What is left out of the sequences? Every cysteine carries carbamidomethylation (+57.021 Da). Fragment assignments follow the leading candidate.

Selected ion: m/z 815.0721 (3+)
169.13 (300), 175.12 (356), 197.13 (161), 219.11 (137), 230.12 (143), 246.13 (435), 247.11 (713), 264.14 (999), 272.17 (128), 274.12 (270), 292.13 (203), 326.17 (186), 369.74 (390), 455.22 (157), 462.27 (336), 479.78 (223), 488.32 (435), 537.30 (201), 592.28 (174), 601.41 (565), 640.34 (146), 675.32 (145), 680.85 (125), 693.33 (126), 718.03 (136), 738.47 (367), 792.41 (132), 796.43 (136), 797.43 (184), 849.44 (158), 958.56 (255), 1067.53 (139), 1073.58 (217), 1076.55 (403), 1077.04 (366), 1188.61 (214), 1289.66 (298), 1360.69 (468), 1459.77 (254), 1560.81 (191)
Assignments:
175.12  y1 +R
488.32  y4 +TVL
601.41  y5 +L
738.47  y6 +H
369.74  y6++
958.56  y8 +GY
479.78  y8++
1073.58  y9 +D
537.30  y9++
1188.61  y10 +D
1289.66  y11 +T
1360.69  y12 +A
680.85  y12++
1459.77  y13 +V
1560.81  y14 +T
849.44  y15++ +H
1076.55  y19++
718.03  y19+++
292.13  b2 +QY
1067.53  y19-H2O++
274.12  b2-H2O
264.14  a2
169.13  internal-PV-CO
197.13  internal-PV
326.17  internal-PVE
455.22  internal-PVEE
592.28  internal-PVEEH
693.33  internal-PVEEHT
Peptide call: QYPVEEHTVATDDGYHLTVLR
Probability correct: 99%
Mods: none; Calculated monoisotopic mass: 2442.1816 Da; Error: +5.3 ppm; Backbone bonds with an ion: 13 of 20; Source protein: Egg-specific protein (693022, Q17219); Residues: 200-220

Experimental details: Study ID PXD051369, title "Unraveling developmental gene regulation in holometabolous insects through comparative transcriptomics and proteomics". Derived from Bombyx mori. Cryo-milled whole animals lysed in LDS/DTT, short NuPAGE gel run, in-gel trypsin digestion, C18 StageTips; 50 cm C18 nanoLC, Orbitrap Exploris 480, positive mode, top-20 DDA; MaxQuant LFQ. Sample details: material: whole animal; time: egg, freshly laid (white); stage: egg. Proteolytic enzyme: trypsin. The instrument in this experiment was Orbitrap Exploris 480; ions were fragmented by HCD.